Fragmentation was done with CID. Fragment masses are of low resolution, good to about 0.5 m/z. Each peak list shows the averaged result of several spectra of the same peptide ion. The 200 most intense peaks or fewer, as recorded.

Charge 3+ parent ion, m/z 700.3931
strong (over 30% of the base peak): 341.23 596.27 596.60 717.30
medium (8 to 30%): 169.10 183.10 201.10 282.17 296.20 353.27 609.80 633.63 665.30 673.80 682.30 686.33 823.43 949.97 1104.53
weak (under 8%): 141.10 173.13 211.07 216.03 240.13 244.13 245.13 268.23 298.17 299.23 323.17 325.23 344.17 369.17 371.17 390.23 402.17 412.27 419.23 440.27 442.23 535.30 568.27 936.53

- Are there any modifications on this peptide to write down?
  No, there is none to report.

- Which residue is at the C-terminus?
  That is lysine (K).

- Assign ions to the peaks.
  a2 (173.13) | b2-H2O (183.10) | b2 (201.10) | y2 (244.13) | b3-H2O (296.20) | b6 2+ (298.17) | y3-H2O (323.17) | y3 (341.23) | y7 2+ (412.27) | y4 (442.23) | y17 3+ (596.27) | y11 2+ (609.80) | y18 3+ (633.63) | y12-NH3 2+ or y12-H2O 2+ (665.30) | y12 2+ (673.80) | y6 (686.33) | y13 2+ (717.30) | y7 (823.43) | y8 (936.53) | y18 2+ (949.97) | y10 (1104.53)

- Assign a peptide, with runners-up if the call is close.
  VTIPALASQNPAIHPFTPPK [0.99]

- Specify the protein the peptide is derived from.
  APOBEC1 complementation factor (A1cf, Q923K9), residues 482 to 501.

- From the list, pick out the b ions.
  b2 and b6.